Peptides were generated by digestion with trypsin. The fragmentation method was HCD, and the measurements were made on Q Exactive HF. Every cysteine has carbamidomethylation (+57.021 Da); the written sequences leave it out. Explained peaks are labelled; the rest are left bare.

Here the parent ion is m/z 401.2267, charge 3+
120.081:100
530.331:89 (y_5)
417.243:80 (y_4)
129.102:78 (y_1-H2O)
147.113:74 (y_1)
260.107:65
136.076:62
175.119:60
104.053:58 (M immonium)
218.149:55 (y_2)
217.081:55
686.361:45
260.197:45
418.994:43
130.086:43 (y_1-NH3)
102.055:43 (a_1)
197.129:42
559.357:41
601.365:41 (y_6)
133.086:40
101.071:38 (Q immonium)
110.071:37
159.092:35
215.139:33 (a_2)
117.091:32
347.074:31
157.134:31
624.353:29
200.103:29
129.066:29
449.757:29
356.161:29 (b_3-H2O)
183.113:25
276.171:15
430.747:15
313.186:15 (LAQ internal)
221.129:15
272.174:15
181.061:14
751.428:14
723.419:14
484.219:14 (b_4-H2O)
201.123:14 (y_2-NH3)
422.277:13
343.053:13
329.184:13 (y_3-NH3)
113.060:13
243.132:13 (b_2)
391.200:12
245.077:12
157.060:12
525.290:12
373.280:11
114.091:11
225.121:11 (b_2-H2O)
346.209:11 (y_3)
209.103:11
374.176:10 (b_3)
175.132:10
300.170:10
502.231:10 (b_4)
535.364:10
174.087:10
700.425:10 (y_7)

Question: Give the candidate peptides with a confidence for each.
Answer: EIMQVALAQAK
Chance of being right: 99%

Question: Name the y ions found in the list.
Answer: y1, y2, y3, y4, y5, y6 and y7.